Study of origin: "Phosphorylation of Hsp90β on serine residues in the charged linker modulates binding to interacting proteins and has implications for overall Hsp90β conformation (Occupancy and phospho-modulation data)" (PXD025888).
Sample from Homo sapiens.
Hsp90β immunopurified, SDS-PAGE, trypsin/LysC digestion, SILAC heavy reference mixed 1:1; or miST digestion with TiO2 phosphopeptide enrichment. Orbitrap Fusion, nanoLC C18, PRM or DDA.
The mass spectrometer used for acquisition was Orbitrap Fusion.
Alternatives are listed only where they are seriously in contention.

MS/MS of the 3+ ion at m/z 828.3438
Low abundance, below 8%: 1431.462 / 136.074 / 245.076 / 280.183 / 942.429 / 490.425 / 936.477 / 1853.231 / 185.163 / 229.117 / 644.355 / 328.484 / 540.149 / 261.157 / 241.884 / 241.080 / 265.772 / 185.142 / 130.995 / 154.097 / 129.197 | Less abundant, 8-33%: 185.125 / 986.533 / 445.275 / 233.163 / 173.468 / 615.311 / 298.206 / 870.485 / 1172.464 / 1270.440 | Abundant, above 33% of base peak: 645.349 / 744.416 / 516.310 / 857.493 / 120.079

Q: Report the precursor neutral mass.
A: 2482.010 Da, which is the difference m/z − 1.00728 multiplied by 3.

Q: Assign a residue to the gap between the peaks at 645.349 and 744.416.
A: With a residue mass of 99.068, valine (V) matches the gap of 99.067.

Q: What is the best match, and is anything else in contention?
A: FLGS[+79.9663]DLES[+79.9663]EDDEELVEAFLR[+10.0083]
Conf.: very high, 99%

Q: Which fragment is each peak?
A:
| m/z | ion |
|---|---|
| 120.079 | F immonium |
| 185.125 | y1 |
| 229.117 | internal DL |
| 233.163 | a2 |
| 245.076 | internal ED |
| 261.157 | b2 |
| 298.206 | y2 |
| 445.275 | y3 |
| 516.310 | y4 |
| 615.311 | b6-H3PO4 |
| 645.349 | y5 |
| 744.416 | y6 |
| 857.493 | y7 |
| 986.533 | y8 |
| 1270.440 | b11-H3PO4 |

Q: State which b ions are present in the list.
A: b2.